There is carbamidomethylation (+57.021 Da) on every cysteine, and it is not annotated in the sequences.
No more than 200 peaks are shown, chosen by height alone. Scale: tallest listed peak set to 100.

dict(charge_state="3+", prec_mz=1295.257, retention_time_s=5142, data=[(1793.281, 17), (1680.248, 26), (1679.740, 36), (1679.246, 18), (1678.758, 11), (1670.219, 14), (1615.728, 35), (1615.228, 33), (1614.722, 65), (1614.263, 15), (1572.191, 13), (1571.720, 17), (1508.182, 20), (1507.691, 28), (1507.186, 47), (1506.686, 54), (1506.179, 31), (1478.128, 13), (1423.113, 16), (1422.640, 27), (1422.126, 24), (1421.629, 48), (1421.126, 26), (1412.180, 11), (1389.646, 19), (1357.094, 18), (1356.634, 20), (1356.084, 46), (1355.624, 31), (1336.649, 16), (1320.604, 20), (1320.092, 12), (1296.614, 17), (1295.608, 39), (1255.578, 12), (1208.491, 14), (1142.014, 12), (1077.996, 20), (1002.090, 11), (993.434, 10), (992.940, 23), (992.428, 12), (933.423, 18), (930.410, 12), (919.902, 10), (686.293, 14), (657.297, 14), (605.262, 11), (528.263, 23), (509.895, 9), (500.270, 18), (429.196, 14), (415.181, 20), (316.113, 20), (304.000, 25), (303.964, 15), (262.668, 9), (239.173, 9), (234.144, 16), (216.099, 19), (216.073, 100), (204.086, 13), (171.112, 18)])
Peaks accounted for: b2 171.112, y2 234.144, int AED 316.113, b4 415.181, int AEDL 429.196, a5 500.270, b5 528.263, b6 657.297, y12²⁺ 686.293, y16-NH3²⁺ 919.902, b9 930.410, y8 933.423, y17²⁺ 992.428, y22²⁺ 1255.578, y23²⁺ 1320.092, y23²⁺+i 1320.604, y24²⁺ 1355.624, y25²⁺ 1421.126, y25²⁺+i 1421.629, y25²⁺+2i 1422.126, y25²⁺+3i 1422.640, y27²⁺ 1506.179, y27²⁺+i 1506.686, y27²⁺+2i 1507.186, y27²⁺+3i 1507.691, y30-NH3²⁺ 1670.219, y30²⁺ 1678.758, y30²⁺+i 1679.246, y30²⁺+2i 1679.740, y30²⁺+3i 1680.248
Possible identities: {"VAEDLESEGLMAEEVQAVQQQEVYGAM[Oxidation]PRDESDSK": 0.90}
Elemental formula: C160H255N43O65S2
Monoisotopic mass: 3882.7412 Da
Protein match: Spectrin alpha chain, non-erythrocytic 1 (SPTAN1, A0A3Q1N827)
Order not shown by the fragments: V1-A2, E3-D4, S7-E8, E14-V18, Q19-V23, Y24-M27, P28-D33, S34-K35

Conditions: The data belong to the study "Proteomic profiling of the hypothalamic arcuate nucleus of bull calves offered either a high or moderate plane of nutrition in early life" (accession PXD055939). Source species: Bos taurus. Recorded for this sample: material: hypothalamic arcuate nucleus. The peptides come from proteins digested with trypsin. Instrument: Q Exactive HF, HCD.